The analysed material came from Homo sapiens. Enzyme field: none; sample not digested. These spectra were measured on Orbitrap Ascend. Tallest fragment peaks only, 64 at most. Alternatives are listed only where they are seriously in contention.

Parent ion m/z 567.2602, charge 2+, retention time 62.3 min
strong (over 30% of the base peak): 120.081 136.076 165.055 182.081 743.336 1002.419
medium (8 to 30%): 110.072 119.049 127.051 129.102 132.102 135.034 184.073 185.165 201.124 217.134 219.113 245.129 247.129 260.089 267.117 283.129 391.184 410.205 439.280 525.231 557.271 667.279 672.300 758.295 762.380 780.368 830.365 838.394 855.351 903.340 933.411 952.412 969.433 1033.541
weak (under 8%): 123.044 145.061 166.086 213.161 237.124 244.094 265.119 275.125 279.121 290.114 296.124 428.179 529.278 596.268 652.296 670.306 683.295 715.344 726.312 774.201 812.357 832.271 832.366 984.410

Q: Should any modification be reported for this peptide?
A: The answer is no.

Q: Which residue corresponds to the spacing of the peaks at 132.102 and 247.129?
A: Between the peaks lies a gap of 115.027, matching aspartate (D), for which the residue mass is 115.027.

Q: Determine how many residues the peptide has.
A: 11 amino acid residues.

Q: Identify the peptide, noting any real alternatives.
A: FPPSQDASGDL
Estimated confidence: firm, 98%

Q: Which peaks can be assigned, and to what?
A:
120.08: immonium F
132.10: y1
217.13: a2
245.13: b2
247.13: y2
260.09: SGD internal
391.18: y4
410.21: PPSQ internal
428.18: PSQD internal
525.23: PPSQD internal
529.28: a5
557.27: b5
596.27: PPSQDA internal
672.30: b6
715.34: a7
726.31: b7-NH3
743.34: b7
812.36: b8-H2O
830.37: b8
984.41: b10-H2O
1002.42: b10

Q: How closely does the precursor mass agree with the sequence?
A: We calculate m/z 567.2591, so the error is +1.9 ppm.